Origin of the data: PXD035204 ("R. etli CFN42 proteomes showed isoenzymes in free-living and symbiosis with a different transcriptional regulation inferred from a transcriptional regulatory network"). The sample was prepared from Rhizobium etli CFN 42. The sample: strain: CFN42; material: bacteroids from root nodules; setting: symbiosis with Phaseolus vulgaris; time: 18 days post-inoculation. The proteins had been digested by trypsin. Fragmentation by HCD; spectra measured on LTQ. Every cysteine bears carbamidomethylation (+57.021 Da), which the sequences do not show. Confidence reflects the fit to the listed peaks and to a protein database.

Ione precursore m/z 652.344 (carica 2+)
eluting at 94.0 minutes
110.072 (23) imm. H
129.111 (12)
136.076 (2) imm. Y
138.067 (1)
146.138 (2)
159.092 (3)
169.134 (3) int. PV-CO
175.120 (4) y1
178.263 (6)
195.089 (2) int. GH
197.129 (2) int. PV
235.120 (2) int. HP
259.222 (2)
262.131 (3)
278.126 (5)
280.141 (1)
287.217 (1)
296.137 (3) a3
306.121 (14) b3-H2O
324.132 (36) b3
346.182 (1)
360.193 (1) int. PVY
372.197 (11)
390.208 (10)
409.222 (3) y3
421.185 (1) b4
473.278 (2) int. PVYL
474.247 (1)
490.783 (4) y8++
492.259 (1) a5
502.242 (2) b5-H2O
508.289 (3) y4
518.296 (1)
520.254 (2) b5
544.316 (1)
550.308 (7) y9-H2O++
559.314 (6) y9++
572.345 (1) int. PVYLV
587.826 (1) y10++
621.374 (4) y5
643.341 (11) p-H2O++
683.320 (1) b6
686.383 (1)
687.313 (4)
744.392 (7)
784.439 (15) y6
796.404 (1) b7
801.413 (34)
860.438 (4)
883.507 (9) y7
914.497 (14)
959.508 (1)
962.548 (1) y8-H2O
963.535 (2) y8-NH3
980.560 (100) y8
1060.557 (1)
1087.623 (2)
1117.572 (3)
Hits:
  EGHPVYLVSFR, 0.99
Modifications: none
Molecular formula: C61H90N16O16
Matched intensity: 67%
From protein: Hypothetical conserved protein (RHE_PD00079, Q8KL08)
Position in protein: 197-207
Organism: Rhizobium etli